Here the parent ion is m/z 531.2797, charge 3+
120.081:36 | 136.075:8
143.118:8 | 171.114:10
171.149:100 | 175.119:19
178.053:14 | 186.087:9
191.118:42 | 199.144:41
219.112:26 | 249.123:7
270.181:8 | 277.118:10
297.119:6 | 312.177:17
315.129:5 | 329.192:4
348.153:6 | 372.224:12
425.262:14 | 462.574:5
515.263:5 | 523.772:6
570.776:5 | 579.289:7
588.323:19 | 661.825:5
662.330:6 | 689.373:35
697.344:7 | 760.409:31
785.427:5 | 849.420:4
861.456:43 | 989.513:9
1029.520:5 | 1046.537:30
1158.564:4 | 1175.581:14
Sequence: VVAFEGQTATYLHR
Assignment confidence: almost certain
Modified residues: none
Monoisotopic mass: 1590.8154 Da
Bond coverage: 12 of 13
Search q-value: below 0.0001
Marked peaks: 175.119: y1, 312.177: y2, 425.262: y3, 588.323: y4, 689.373: y5, 760.409: y6, 861.456: y7, 989.513: y8, 1046.537: y9, 523.772: y9(2+), 1175.581: y10, 661.825: y11(2+), 697.344: y12(2+), 199.144: b2, 270.181: b3, 515.263: y9-17(2+), 579.289: y10-18(2+), 171.149: a2, 143.118: internal VA-28, 171.114: internal VA, 186.087: internal GQ, 191.118: internal AF-28, 219.112: internal AF, 249.123: internal FE-28, 277.118: internal FE, 297.119: internal EGQ-18, 315.129: internal EGQ, 348.153: internal AFE, 120.081: imm. F, 136.075: imm. Y, 662.330: y11(2+) 13C

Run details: Derived from Amycolatopsis mediterranei S699. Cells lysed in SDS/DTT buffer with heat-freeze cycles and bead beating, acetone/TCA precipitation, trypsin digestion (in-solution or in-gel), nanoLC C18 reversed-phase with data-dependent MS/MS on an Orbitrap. Conditions of this sample: material: cells. Digestion enzyme: trypsin. MS used: Q Exactive.